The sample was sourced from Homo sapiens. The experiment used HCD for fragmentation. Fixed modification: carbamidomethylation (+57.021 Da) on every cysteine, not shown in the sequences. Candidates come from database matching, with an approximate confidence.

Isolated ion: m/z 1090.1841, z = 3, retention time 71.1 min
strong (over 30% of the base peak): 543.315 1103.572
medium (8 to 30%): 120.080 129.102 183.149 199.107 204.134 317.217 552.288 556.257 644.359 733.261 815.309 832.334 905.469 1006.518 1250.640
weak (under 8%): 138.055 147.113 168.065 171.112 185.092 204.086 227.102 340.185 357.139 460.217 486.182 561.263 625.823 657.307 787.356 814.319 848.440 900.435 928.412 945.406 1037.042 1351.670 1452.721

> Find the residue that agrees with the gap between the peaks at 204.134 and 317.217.
Difference 113.083, in line with leucine or isoleucine (L/I) (residue mass 113.084).

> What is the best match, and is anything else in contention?
DASTENDVLTNPISEETTTFPTGGFTPEIGK - confident

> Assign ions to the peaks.
imm. F at 120.080, y1-H2O at 129.102, y1 at 147.113, internal IG at 171.112, internal PT at 199.107, y2 at 204.134, internal PE at 227.102, y3 at 317.217, internal PEI at 340.185, b4-H2O at 357.139, internal PTGGF at 460.217, b5-H2O at 486.182, y5 at 543.315, y11++ at 552.288, internal PISEE at 556.257, internal PTGGFT at 561.263, y12++ at 625.823, y6 at 644.359, internal PISEET at 657.307, b7 at 733.261, b8-H2O at 814.319, b8-NH3 at 815.309, b8 at 832.334, y8 at 848.440, y9 at 905.469, b9 at 945.406, y10 at 1006.518, y11 at 1103.572, y12 at 1250.640, y13 at 1351.670, y14 at 1452.721

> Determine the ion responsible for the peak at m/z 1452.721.
The signal at m/z 1452.721 corresponds to y14, namely the last 14 residues (TTFPTGGFTPEIGK), charge 1+.

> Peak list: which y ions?
y1, y2, y3, y5, y6, y8, y9, y10, y11, y12, y13 and y14.

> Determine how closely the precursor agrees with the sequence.
Error -0.1 ppm vs. calculated m/z 1090.1842.

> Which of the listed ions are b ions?
b7, b8 and b9.